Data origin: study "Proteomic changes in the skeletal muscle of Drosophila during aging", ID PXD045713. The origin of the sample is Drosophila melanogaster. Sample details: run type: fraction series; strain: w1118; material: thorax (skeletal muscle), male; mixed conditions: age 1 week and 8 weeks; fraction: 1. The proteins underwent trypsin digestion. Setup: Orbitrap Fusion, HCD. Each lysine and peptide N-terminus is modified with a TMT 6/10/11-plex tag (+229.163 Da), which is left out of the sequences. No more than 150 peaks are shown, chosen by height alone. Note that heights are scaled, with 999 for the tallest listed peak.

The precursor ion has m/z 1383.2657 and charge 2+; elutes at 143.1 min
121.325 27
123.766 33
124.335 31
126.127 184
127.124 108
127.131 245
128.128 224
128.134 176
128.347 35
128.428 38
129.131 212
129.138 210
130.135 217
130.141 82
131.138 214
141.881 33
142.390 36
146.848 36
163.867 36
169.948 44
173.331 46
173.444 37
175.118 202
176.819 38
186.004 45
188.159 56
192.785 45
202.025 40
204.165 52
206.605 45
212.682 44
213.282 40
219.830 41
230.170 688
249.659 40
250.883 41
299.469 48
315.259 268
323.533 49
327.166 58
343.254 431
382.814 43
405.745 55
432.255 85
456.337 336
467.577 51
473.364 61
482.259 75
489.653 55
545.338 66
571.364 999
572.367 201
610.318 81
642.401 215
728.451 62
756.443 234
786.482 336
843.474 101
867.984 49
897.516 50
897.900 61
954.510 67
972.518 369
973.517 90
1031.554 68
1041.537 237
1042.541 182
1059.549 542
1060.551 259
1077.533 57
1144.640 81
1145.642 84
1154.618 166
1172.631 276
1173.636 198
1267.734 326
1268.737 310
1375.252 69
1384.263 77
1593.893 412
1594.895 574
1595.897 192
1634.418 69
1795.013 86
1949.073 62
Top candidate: LLDANSESLPTQPAAIEQLLGSLR
Est. probability: 0.99
Other possibilities: nothing close
Formula: C118[13C]4H206N31[15N]O40
Error: -0.2 ppm
Matched intensity: 85%
Bond coverage: 14 of 23
Source protein: Muscle-specific protein 300 kDa (Msp300, M9MRD1)
Protein positions: 11308-11331
Protein's organism: Drosophila melanogaster
Residues whose order the peaks leave open: P10-Q12, P13-E17, Q18-L19, G21-L23
Ion assignments: 126.127 is tag reporter | 127.124 is tag reporter | 127.131 is tag reporter | 128.128 is tag reporter | 128.134 is tag reporter | 129.131 is tag reporter | 129.138 is tag reporter | 130.135 is tag reporter | 130.141 is tag reporter | 131.138 is tag reporter | 175.118 is y1+ | 230.170 is whole tag | 315.259 is a1+ | 327.166 is internal PTQ | 343.254 is b1+ | 432.255 is y4+ | 456.337 is b2+ | 482.259 is internal PAAIE | 545.338 is y5+ | 571.364 is b3+ | 572.367 is b3+ iso1 | 610.318 is internal PAAIEQ | 642.401 is b4+ | 728.451 is a5+ | 756.443 is b5+ | 786.482 is y7+ | 843.474 is b6+ | 897.516 is y17++ | 954.510 is b7-H2O+ | 972.518 is b7+ | 973.517 is b7+ iso1 | 1031.554 is a8+ | 1041.537 is b8-H2O+ | 1042.541 is b8-H2O+ iso1 | 1059.549 is b8+ | 1060.551 is b8+ iso1 | 1144.640 is a9+ | 1145.642 is a9+ iso1 | 1154.618 is b9-H2O+ | 1172.631 is b9+ | 1173.636 is b9+ iso1 | 1267.734 is y12+ | 1268.737 is y12+ iso1 | 1593.893 is y15+ | 1594.895 is y15+ iso1 | 1595.897 is y15+ iso2